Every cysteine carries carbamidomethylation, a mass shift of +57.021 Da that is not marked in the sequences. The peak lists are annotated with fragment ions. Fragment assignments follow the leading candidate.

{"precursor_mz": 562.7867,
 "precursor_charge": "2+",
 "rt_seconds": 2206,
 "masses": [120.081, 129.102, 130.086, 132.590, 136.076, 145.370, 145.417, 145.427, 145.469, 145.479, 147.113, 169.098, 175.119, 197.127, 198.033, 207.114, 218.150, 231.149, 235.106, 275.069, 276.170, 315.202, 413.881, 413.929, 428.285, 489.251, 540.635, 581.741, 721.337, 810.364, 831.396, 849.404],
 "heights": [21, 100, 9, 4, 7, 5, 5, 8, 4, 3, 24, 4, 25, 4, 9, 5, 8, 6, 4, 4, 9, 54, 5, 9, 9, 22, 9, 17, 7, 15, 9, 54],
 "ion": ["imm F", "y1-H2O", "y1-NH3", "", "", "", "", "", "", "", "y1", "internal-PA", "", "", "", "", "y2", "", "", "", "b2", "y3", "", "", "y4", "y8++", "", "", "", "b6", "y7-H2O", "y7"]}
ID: FKEM[+31.9898]ELPAK
Posterior probability: 90%
Next best: none
Elemental formula: C50H81N11O16S | Precursor mass error: +0.4 ppm | Matched intensity: 71% | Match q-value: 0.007 | Protein: Plectin (PLEC, Q15149) | Species: Homo sapiens | Measured neutral mass: 1123.559 Da | Order not fixed by the main ion series: E3-E5

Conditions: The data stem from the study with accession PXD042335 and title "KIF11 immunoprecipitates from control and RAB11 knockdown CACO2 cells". Source species: Homo sapiens. The sample: strain: Caco2; material: cell lysate immunoprecipitate; genotype: RAB11 knockdown; treatment: anti-KIF11 immunoprecipitation. Proteolysis: trypsin. Acquisition: HCD on Q Exactive HF.